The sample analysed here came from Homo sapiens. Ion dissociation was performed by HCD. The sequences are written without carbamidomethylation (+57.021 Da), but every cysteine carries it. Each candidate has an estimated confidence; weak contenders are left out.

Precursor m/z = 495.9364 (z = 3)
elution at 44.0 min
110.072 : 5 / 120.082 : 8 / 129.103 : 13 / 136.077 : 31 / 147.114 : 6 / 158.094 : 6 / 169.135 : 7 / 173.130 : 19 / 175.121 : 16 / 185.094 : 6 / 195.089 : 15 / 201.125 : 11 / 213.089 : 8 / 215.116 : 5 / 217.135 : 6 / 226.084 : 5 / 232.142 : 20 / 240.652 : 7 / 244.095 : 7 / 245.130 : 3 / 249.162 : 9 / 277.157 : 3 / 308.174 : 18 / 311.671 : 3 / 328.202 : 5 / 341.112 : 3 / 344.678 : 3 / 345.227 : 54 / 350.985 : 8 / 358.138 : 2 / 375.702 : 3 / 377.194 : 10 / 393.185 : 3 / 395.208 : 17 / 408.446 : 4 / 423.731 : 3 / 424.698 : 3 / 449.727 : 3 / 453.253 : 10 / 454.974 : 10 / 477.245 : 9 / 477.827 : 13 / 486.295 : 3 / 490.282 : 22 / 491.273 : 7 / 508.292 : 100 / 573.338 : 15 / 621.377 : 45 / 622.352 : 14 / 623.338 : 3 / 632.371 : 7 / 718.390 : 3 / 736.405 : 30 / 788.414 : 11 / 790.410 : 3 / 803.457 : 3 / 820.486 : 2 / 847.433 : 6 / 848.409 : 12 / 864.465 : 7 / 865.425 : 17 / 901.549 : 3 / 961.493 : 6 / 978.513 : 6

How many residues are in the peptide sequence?
It has 13 residues.

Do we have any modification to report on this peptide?
No modification to report.

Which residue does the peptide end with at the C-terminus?
Arginine (R).

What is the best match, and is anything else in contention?
GHLSINQDLYLGR, confident

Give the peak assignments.
b5+ (508.29), y3+ (345.23), y5+ (621.38), immonium Y (136.08), y6+ (736.41), b5-H2O+ (490.28), y2+ (232.14), internal LS-CO (173.13), b3+ (308.17), b4+ (395.21), b8+ (865.43), y1+ (175.12), b2+ (195.09), internal LS (201.13), b4-H2O+ (377.19), internal LY-CO (249.16), internal QD (244.10), y7+ (864.47), y7-NH3+ (847.43), y1-NH3+ (158.09), b9+ (978.51), immonium H (110.07), y2-NH3+ (215.12), y3-NH3+ (328.20), b6++ (311.67), y6-H2O+ (718.39), internal LY (277.16), y7-H2O++ (423.73), b7++ (375.70), b8-NH3++ (424.70), internal NQD (358.14)

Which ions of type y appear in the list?
y1, y2, y3, y5, y6 and y7.